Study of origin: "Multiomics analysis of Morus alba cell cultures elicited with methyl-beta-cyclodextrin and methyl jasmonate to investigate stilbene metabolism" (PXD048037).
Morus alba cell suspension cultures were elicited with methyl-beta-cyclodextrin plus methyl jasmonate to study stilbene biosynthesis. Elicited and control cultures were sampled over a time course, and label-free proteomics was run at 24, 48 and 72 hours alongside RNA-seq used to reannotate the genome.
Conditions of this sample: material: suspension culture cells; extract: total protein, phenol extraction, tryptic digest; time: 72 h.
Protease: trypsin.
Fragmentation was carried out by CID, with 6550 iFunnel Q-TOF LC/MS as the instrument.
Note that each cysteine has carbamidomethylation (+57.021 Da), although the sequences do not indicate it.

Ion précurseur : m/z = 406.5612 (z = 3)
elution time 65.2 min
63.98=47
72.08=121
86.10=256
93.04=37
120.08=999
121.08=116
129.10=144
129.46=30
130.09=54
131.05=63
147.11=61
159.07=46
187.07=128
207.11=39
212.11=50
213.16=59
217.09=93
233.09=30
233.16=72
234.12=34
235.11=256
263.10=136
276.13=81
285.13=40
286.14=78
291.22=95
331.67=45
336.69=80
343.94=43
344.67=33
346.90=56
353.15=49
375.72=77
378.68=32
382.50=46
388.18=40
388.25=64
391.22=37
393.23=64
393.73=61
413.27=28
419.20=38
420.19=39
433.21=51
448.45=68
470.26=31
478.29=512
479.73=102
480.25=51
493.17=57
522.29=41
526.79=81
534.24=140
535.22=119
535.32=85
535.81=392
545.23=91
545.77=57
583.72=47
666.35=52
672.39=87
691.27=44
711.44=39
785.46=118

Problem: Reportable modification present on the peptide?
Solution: No, none.

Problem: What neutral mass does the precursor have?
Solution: A neutral mass of 1216.662 Da follows from (m/z − 1.00728) × 3.

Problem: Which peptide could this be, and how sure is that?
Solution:
1. FDAVIHFAGLK 99%

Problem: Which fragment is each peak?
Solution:
mz,ion
72.08,imm. V
86.10,imm. L/I
120.08,imm. F
129.10,y1-H2O
130.09,y1-NH3
147.11,y1
187.07,int(DA)
235.11,a2
263.10,b2
276.13,int(FAG)
285.13,int(HF)
286.14,int(DAV)
336.69,y6^2+
388.25,y4
393.23,y7^2+
433.21,b4
478.29,y9^2+
526.79,y10-H2O^2+
535.32,y5
535.81,y10^2+
672.39,y6
785.46,y7

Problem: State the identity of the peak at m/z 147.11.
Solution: The m/z 147.11 peak is y1, meaning the last residue (K), charge 1+.

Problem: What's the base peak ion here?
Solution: The m/z 120.08 peak is imm. F, meaning the immonium ion of phenylalanine.